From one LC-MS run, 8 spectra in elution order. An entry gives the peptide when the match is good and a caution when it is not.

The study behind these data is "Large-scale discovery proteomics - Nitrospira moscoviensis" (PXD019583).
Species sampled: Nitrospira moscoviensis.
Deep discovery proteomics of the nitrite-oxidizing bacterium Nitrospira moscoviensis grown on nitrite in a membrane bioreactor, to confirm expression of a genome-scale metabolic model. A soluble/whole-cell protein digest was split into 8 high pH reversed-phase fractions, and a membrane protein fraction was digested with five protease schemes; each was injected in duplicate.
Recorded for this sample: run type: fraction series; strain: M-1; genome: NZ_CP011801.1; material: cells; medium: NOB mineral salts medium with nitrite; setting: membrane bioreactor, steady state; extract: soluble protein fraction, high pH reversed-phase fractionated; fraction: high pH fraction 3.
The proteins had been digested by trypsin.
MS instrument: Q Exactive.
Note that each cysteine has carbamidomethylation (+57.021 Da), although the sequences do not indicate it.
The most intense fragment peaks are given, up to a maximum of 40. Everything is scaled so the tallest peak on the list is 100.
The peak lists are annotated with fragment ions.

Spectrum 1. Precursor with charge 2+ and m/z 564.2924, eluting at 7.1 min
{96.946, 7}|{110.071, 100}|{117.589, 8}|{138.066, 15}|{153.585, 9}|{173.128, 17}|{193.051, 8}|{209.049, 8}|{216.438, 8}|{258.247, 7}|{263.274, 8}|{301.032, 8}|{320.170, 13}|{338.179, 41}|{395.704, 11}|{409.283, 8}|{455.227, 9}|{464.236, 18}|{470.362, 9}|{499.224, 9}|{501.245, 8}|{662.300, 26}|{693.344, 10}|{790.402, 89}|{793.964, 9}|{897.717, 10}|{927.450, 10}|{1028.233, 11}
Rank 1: no confident match

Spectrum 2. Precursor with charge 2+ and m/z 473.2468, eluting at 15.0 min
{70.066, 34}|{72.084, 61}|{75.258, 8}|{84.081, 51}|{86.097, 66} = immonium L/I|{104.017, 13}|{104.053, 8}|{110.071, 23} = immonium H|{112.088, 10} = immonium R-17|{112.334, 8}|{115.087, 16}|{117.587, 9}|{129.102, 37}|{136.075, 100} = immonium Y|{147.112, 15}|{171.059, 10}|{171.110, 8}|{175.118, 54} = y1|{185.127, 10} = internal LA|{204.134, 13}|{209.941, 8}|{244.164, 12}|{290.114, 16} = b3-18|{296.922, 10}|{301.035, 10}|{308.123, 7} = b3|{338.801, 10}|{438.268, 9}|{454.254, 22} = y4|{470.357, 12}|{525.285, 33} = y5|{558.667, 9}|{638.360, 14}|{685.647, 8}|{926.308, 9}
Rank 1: GSYLAAAHR
Certainty: medium
Other candidates: nothing close

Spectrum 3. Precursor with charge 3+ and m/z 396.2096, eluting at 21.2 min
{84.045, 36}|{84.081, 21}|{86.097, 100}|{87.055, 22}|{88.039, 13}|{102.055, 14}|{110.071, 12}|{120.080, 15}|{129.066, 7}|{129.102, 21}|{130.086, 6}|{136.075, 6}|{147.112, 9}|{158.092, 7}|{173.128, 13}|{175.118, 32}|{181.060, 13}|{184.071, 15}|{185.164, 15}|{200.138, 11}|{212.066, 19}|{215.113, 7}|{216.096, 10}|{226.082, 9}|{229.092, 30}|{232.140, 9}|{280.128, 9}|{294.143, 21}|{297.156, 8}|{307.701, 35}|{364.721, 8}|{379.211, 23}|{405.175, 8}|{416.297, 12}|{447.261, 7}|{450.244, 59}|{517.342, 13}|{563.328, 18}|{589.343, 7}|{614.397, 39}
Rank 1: no reliable match

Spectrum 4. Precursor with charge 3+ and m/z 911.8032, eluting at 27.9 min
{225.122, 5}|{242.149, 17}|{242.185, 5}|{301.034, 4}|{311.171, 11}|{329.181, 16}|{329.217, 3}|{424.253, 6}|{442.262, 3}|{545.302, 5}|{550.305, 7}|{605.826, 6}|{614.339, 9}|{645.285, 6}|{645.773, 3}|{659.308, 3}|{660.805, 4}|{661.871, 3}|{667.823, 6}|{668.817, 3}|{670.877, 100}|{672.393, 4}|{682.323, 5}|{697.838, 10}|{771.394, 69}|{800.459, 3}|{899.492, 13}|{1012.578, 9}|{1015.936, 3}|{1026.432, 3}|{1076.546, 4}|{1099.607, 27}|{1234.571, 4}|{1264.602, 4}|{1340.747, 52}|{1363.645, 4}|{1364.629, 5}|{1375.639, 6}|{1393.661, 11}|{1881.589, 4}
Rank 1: no confident match

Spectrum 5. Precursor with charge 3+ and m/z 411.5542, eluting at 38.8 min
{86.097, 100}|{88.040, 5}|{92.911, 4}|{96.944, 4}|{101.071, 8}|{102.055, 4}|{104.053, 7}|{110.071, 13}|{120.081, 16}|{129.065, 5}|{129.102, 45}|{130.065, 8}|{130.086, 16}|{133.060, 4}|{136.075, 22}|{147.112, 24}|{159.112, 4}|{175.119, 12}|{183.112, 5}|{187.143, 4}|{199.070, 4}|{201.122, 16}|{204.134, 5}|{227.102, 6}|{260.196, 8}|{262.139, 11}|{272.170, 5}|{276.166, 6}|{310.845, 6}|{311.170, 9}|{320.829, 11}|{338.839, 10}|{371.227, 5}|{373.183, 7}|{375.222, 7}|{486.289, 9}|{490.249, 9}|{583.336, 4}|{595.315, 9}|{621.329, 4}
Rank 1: unassigned

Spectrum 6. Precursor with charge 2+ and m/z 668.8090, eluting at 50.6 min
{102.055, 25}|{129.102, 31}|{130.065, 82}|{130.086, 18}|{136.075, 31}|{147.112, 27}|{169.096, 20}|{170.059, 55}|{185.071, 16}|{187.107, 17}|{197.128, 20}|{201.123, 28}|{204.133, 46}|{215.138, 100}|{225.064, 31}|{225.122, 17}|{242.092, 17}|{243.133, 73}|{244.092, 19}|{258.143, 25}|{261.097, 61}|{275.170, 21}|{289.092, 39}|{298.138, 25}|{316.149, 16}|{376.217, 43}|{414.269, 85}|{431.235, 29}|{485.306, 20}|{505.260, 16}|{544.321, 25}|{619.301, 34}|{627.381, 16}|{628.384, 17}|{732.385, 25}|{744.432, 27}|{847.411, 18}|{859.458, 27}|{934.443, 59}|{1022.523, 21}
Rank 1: SPCM(ox)AMIQIGGR
Certainty: very low
Other candidates: SPCMAM(ox)IQIGGR [very low]

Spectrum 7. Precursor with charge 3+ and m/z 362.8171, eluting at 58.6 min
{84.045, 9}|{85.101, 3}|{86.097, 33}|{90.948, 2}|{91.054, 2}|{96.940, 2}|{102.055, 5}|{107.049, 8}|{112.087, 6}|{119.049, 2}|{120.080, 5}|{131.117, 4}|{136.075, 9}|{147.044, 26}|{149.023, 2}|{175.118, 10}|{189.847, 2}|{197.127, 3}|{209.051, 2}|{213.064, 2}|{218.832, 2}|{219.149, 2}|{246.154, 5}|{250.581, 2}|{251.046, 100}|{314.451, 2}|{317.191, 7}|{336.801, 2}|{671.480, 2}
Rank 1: no peptide assigned

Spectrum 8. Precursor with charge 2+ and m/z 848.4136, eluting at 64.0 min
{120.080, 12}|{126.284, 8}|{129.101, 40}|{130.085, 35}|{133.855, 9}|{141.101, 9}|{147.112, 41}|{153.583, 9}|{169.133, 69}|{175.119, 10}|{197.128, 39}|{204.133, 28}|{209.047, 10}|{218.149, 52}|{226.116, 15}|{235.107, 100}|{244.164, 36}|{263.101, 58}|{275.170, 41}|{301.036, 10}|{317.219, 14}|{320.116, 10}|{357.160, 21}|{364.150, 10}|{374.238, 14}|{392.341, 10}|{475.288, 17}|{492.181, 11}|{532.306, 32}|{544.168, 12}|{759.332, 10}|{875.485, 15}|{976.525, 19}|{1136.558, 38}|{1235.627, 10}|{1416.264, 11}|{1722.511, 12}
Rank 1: unidentified